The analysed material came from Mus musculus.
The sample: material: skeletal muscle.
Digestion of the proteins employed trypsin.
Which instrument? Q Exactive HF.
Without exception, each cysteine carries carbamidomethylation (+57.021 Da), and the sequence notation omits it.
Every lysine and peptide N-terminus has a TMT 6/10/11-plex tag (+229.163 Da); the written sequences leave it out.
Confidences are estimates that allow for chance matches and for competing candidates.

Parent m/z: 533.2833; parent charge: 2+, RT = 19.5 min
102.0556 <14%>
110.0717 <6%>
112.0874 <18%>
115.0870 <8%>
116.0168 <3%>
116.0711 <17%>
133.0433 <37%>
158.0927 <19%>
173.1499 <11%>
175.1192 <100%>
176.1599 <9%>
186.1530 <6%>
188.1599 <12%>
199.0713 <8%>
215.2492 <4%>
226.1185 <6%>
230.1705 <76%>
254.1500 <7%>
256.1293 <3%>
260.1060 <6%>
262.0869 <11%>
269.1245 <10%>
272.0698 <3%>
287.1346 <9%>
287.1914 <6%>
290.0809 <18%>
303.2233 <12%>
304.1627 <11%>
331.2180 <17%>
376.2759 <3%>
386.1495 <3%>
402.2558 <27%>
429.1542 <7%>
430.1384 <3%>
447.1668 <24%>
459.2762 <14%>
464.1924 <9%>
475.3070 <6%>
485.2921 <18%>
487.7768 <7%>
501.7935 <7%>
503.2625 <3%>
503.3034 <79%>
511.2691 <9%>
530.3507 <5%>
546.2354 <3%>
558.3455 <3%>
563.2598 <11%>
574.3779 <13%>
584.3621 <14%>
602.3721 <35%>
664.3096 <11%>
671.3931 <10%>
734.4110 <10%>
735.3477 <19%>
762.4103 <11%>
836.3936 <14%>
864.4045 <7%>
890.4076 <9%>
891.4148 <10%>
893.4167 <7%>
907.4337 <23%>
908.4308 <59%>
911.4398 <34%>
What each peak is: y1 +R (175.1192); y2 +E (304.1627); y3 +C (464.1924); y4 +V (563.2598); y5 +T (664.3096); y6 +A (735.3477); b1 +T (331.2180); b2 +A (402.2558); b3 +T (503.3034); b4 +V (602.3721); b5 +C (762.4103); y1-NH3 (158.0927); y2-NH3 (287.1346); y3-NH3 (447.1668); y4-NH3 (546.2354); b3-H2O (485.2921); b4-H2O (584.3621); a1 (303.2233); a3 (475.3070); a4 (574.3779); a5 (734.4110); int(VC) (260.1060); int(CE-CO) (262.0869); int(CE-H2O) (272.0698); int(CE) (290.0809); immonium E (102.0556); immonium R-NH3 (112.0874); immonium C(cam) (133.0433); intact tag (230.1705)
Suggested sequence: TATVCER (prob. 99%)
Theoretical neutral mass: 1064.5487 Da | Error: +3.1 ppm | Explained intensity: 65% | Source protein: Stromal cell-derived factor 2 (Sdf2, Q9DCT5) | Residues: 76-82 | Observed mass: 1064.552 Da